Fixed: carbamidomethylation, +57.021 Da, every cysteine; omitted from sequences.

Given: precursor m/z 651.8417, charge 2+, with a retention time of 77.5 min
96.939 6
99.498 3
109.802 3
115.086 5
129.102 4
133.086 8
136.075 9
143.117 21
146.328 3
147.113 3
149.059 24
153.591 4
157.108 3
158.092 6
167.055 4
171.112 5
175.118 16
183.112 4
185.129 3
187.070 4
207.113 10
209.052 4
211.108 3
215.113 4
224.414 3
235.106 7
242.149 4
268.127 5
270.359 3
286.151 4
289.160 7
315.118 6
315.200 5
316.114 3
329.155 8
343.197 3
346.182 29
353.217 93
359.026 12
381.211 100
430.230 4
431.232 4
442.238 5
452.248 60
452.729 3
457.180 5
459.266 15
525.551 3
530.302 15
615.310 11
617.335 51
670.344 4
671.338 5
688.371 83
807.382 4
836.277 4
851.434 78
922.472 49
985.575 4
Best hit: [-17.0265]-QVGLAYASAIGGGR - confident
Chemical formula: C57H91N17O18
Calculated mass: 1301.6728 Da
Precursor error: -3.0 ppm
Share of listed intensity explained: 83%
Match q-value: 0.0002
Protein match: Ketol-acid reductoisomerase (NADP(+)) (ilvC, A0A0K2G8M2)
Residues: 161-174
Precursor neutral mass: 1301.669 Da
Annotated peaks: 175.12 [y1] | 289.16 [y3] | 346.18 [y4] | 459.27 [y5] | 530.30 [y6] | 617.34 [y7] | 688.37 [y8] | 851.43 [y9] | 922.47 [y10] | 211.11 [b2] | 268.13 [b3] | 381.21 [b4] | 452.25 [b5] | 615.31 [b6] | 157.11 [y1-H2O] | 158.09 [y1-NH3] | 215.11 [y2-NH3] | 329.16 [y4-NH3] | 442.24 [y5-NH3] | 671.34 [y8-NH3] | 452.73 [y10-H2O++] | 183.11 [a2] | 353.22 [a4] | 143.12 [int(GL-CO)] | 171.11 [int(GL)] | 185.13 [int(LA)] | 207.11 [int(AY-CO)] | 235.11 [int(AY)] | 242.15 [int(GLA)] | 343.20 [int(ASAI)] | 136.08 [Imm-Y]

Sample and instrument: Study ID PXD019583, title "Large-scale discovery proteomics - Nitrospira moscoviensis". The sample was sourced from Nitrospira moscoviensis. Sample details: run type: fraction series; strain: M-1; genome: NZ_CP011801.1; material: cells; medium: NOB mineral salts medium with nitrite; setting: membrane bioreactor, steady state; extract: soluble protein fraction, high pH reversed-phase fractionated; fraction: high pH fraction 5. The protease here was trypsin. Tandem mass spectra were obtained on Q Exactive.